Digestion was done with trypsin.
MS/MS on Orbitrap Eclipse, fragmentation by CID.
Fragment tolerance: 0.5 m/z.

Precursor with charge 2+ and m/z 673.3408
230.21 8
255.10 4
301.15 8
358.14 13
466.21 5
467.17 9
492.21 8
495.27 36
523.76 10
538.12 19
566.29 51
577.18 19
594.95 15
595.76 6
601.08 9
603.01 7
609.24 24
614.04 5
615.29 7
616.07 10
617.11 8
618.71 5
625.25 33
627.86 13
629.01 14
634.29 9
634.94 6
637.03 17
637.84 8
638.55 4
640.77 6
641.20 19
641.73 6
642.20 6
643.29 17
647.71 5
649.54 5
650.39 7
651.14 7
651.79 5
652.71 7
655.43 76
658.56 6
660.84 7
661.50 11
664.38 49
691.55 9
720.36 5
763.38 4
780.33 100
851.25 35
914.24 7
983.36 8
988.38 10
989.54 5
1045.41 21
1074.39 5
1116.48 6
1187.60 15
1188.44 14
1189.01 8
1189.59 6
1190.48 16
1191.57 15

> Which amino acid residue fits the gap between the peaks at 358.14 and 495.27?
The difference is 137.13, which corresponds to histidine (H), residue mass 137.06.

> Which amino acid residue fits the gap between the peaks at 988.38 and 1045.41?
Observed 57.03, residue mass 57.02, matched to glycine (G).

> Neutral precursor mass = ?
Multiplying (m/z − 1.00728) by 2 gives a neutral mass of 1344.667 Da.

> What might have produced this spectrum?
  (tmt)-AGHAPGGHC(cam)PR (near certain)

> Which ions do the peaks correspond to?
255.10 y2-NH3; 301.15 b1; 358.14 b2; 467.17 a3; 495.27 b3; 566.29 b4; 609.24 y5-NH3; 664.38 p-H2O^2; 720.36 b6; 780.33 y7; 851.25 y8; 988.38 y9; 989.54 y9+i; 1045.41 y10; 1074.39 b9

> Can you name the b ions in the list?
b1, b2, b3, b4, b6 and b9.

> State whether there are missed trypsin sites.
It has none.

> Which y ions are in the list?
y7, y8, y9 and y10.

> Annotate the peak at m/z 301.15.
Assignment for m/z 301.15: b1, i.e. the first residue (A), charge 1+.